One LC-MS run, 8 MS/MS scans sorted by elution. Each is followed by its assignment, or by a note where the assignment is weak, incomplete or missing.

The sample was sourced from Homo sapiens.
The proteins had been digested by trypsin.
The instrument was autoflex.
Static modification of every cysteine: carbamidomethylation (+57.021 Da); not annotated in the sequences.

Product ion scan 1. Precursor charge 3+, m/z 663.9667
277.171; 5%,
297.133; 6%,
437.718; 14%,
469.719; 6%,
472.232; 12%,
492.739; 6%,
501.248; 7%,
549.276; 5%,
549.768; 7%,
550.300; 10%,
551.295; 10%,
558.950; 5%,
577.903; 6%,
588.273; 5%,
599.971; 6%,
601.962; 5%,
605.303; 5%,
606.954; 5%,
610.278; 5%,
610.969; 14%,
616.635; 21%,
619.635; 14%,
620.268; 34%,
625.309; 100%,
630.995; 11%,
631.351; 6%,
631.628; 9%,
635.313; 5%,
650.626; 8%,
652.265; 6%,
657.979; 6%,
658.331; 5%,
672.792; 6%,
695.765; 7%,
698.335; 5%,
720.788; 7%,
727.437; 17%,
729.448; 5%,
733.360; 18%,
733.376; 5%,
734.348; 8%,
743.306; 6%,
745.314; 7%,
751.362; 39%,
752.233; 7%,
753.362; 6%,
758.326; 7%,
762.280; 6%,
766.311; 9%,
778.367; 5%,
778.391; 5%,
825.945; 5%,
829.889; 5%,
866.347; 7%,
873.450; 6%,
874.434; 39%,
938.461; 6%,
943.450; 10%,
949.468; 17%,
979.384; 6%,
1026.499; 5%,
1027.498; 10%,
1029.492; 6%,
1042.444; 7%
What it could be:
- LDHALNSPTS(ph)PCEEVIK (confidence 90%)
Labelled peaks: 437.718 (y(7)(2+)), 472.232 (y(8)-98(2+)), 550.300 (b(5)), 620.268 (y(10)(2+)), 733.360 (b(7)-18), 734.348 (b(7)-17), 751.362 (b(7)), 752.233 (PTS(ph)PCE internal), 874.434 (y(7)), 943.450 (y(8)-98), 949.468 (b(9))

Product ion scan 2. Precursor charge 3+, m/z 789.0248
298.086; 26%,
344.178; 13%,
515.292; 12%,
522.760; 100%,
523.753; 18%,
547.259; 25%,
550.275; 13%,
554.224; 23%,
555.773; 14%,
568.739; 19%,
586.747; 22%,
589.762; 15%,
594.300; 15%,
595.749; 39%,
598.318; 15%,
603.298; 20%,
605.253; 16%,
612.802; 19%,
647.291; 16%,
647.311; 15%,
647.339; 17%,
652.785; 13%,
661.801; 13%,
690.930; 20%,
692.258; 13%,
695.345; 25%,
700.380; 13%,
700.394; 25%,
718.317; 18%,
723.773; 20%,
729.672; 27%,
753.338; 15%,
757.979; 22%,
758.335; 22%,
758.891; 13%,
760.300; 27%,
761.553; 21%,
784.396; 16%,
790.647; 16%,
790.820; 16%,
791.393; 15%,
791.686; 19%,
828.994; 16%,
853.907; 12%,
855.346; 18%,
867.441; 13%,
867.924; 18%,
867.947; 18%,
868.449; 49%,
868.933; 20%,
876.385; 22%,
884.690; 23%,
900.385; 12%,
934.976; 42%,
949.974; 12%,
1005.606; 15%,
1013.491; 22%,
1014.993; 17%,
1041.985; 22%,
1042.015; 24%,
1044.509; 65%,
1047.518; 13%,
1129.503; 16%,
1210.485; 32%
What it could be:
- VSMVHGSS(ph)LETLPSCPAVTGQK (confidence 20%)
- VSMVHGS(ph)SLETLPSCPAVTGQK (confidence 15%)
- VS(ph)MVHGSSLETLPSCPAVTGQK (confidence 15%)
- VSMVHGSSLET(ph)LPSCPAVTGQK (confidence 5%)
The peaks do not settle the modification site.
Labelled peaks (best match): 344.178 (LET internal), 522.760 (y(10)(2+)), 554.224 (b(10)(2+)), 555.773 (b(11)-98(2+)), 595.749 (b(11)-18(2+)), 700.394 (y(7)), 753.338 (b(14)(2+)), 1044.509 (y(10))

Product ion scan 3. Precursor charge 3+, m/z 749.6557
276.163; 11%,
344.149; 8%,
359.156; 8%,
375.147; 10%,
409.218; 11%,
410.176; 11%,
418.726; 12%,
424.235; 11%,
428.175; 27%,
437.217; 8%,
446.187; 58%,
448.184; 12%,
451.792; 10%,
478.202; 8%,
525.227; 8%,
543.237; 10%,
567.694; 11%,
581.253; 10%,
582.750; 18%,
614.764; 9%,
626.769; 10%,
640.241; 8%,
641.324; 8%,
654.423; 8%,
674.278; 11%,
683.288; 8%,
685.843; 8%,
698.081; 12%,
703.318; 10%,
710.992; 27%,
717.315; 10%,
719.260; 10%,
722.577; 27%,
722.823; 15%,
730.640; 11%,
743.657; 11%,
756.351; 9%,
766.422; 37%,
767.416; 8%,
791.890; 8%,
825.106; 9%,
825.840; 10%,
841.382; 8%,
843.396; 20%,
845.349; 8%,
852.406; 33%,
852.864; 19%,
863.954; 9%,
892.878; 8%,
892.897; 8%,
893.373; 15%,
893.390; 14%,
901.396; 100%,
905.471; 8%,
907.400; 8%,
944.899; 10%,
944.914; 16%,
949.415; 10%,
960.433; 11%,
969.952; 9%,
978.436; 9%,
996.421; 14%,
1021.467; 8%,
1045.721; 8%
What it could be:
- GTEASPPQNNSGSSS(ph)PVFTFR (confidence 60%)
- GTEASPPQNNSGS(ph)SSPVFTFR (confidence 15%)
- GTEASPPQNNSGSS(ph)SPVFTFR (confidence 10%)
The peaks do not settle the modification site.
Labelled peaks (best match): 359.156 (b(4)), 428.175 (b(5)-18), 446.187 (b(5)), 525.227 (b(6)-18), 543.237 (b(6)), 582.750 (y(10)(2+)), 674.278 (y(12)-18(2+)), 683.288 (y(12)(2+)), 743.657 (p-18(3+)), 766.422 (y(6)), 852.406 (y(16)-98(2+)), 852.864 (y(15)(2+)), 892.878 (y(16)-17(2+)), 893.373 (y(16)-17(2+) M+1), 901.396 (y(16)(2+)), 944.914 (y(17)(2+)), 978.436 (b(10)-18), 996.421 (b(10))

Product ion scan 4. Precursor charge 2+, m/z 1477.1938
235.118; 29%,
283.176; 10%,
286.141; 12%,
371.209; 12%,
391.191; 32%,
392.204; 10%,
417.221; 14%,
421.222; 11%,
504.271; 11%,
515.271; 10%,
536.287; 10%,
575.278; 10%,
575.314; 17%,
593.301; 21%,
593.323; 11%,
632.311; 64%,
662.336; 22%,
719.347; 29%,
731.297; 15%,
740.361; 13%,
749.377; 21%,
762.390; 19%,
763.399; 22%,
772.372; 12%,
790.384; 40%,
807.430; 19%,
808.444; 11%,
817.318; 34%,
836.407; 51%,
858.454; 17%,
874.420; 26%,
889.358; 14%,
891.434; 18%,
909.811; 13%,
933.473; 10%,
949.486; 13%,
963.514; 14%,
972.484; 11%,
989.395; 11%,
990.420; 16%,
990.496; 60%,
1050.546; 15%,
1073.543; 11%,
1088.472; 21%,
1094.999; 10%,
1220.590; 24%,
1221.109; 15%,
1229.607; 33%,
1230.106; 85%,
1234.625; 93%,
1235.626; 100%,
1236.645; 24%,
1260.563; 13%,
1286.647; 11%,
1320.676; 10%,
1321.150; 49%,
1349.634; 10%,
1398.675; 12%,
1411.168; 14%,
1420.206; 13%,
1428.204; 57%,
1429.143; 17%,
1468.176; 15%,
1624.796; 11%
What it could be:
- S(ph)QSLPHSATVTLGGTSDPSTLSSSALSER (confidence 65%)
- SQS(ph)LPHSATVTLGGTSDPSTLSSSALSER (confidence 30%)
The peaks do not settle the modification site.
Labelled peaks (best match): 235.118 (PH internal), 391.191 (y(3)), 504.271 (y(4)), 575.314 (y(5)), 593.301 (PHSATV internal), 632.311 (b(6)-98), 662.336 (y(6)), 719.347 (b(7)-98), 749.377 (y(7)), 790.384 (b(8)-98), 817.318 (b(7)), 836.407 (y(8)), 874.420 (y(18)-17(2+)), 891.434 (b(9)-98), 933.473 (y(19)(2+)), 949.486 (y(9)), 989.395 (b(9)), 990.496 (b(10)-98), 1050.546 (y(10)), 1088.472 (b(10)), 1220.590 (y(25)-18(2+)), 1221.109 (y(25)-17(2+)), 1229.607 (y(25)(2+)), 1230.106 (y(25)(2+) M+1), 1234.625 (y(12)), 1235.626 (y(12) M+1), 1320.676 (y(27)-18(2+)), 1321.150 (y(27)-17(2+)), 1349.634 (y(13)), 1428.204 (p-98(2+)), 1468.176 (p-18(2+))

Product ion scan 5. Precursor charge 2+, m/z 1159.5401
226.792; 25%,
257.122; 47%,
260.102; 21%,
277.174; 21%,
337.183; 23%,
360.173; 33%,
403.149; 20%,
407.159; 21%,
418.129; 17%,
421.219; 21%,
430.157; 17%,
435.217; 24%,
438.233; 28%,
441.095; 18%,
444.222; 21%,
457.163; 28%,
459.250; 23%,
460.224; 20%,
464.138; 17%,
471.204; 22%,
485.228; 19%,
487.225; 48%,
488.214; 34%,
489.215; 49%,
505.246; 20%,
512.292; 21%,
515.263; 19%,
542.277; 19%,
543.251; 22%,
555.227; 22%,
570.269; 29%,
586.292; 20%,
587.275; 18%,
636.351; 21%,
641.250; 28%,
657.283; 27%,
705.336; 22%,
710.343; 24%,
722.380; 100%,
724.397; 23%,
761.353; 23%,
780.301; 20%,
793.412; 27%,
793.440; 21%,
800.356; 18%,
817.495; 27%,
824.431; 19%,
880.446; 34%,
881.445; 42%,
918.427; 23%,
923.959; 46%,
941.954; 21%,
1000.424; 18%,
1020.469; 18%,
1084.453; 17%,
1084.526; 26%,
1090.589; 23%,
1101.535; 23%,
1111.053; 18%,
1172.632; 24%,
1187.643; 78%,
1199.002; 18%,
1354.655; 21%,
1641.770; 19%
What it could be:
- QQFTVSSGES(ph)PPLSAGNIYQK (confidence 85%)
Labelled peaks: 257.122 (b(2)), 438.233 (y(3)), 487.225 (b(4)-18), 488.214 (b(4)-17), 505.246 (b(4)), 586.292 (b(5)-18), 587.275 (b(5)-17), 722.380 (y(6)), 761.353 (b(7)-17), 793.412 (y(7)), 880.446 (y(8)), 1090.589 (y(10)), 1187.643 (y(11)), 1354.655 (y(12))

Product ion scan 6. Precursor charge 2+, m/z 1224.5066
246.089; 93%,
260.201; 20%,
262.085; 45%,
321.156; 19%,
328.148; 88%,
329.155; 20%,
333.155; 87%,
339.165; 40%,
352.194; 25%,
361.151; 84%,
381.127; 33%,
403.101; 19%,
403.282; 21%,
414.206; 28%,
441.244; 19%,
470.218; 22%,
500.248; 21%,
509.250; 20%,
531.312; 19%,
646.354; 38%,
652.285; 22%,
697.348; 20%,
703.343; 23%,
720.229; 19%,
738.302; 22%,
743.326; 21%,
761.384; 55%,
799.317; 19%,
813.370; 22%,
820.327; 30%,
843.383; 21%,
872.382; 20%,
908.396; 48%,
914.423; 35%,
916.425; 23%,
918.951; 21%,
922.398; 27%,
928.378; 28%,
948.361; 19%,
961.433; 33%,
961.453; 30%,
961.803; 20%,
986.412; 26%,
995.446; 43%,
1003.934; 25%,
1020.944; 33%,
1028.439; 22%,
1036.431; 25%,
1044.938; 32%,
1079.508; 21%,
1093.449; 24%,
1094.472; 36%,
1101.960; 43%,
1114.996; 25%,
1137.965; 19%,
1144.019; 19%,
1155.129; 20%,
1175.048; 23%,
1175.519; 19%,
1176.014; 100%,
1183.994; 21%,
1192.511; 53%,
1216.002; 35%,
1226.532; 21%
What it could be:
- M(ox)NVPETMNEVLDMS(ph)DDEVRK (confidence 80%)
- M(ox)NVPET(ph)MNEVLDMSDDEVRK (confidence 5%)
The peaks do not settle the modification site.
Labelled peaks (best match): 262.085 (b(2)), 328.148 (PET internal), 333.155 (a(3)), 361.151 (b(3)), 500.248 (DEVR internal), 646.354 (y(5)), 761.384 (y(6)), 922.398 (y(15)-18(2+)), 928.378 (y(7)), 961.433 (y(8)-98), 995.446 (y(17)-98(2+)), 1175.519 (p-98(2+)), 1192.511 (p-64(2+)), 1216.002 (p-17(2+))

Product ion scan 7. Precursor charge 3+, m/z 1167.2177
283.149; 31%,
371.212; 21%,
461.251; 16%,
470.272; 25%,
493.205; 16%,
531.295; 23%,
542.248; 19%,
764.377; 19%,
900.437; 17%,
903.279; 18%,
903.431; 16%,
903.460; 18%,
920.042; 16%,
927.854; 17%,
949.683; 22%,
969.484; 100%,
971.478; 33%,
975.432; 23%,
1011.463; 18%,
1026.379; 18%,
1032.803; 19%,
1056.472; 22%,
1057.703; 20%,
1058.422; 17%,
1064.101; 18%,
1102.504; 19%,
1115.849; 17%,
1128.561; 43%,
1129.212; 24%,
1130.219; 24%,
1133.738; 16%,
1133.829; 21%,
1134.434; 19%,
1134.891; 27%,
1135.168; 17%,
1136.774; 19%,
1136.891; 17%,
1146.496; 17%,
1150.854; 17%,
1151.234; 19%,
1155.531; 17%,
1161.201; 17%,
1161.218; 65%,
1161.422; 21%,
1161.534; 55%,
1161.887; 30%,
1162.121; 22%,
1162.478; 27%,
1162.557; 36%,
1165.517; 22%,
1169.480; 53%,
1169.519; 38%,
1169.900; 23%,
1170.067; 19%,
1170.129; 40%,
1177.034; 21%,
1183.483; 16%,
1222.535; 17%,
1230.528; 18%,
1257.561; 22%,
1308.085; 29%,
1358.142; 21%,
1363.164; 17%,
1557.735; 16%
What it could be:
- QFIAAQNLGPASGHGTPASS(ph)PSSSSLPSPMSPTPR (confidence 25%)
- QFIAAQNLGPASGHGTPASSPSSSS(ph)LPSPMSPTPR (confidence 10%)
- QFIAAQNLGPASGHGTPAS(ph)SPSSSSLPSPMSPTPR (confidence 5%)
The peaks do not settle the modification site.
Labelled peaks (best match): 371.212 (b(3)-18), 470.272 (y(4)), 531.295 (b(5)), 764.377 (y(15)(2+)), 903.460 (b(19)(2+)), 969.484 (y(9)), 975.432 (y(19)(2+)), 1102.504 (y(23)-98(2+)), 1161.218 (p-18(3+)), 1161.534 (p-17(3+)), 1230.528 (y(25)(2+)), 1257.561 (b(26)-17(2+)), 1358.142 (b(28)(2+))

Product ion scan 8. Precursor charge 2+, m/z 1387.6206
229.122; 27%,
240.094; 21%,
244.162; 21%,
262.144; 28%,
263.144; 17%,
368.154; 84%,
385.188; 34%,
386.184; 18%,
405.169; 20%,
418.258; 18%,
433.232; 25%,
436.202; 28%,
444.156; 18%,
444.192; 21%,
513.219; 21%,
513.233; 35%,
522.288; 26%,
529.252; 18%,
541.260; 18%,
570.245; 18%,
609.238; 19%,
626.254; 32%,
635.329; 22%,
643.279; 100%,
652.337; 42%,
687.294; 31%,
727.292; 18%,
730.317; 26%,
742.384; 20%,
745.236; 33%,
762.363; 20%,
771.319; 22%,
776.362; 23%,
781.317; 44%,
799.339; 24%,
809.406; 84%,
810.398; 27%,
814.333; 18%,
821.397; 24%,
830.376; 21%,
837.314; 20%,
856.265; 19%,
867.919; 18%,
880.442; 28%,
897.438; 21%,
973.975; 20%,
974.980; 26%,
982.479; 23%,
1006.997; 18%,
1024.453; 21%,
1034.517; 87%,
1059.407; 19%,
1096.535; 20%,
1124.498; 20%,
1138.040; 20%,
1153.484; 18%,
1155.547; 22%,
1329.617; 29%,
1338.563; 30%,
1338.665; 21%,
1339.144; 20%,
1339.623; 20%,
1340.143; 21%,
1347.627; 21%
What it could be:
- (pyro)-QQQQFSS(ph)LDDKPQFPGASAEFIDK (confidence 90%)
Labelled peaks: 240.094 (b(2)), 262.144 (y(2)), 368.154 (b(3)), 513.233 (PGASAE internal), 522.288 (y(4)), 626.254 (b(5)-17), 643.279 (b(5)), 730.317 (b(6)), 799.339 (b(7)-98), 809.406 (y(7)), 880.442 (y(8)), 973.975 (y(18)-98(2+)), 1034.517 (y(10))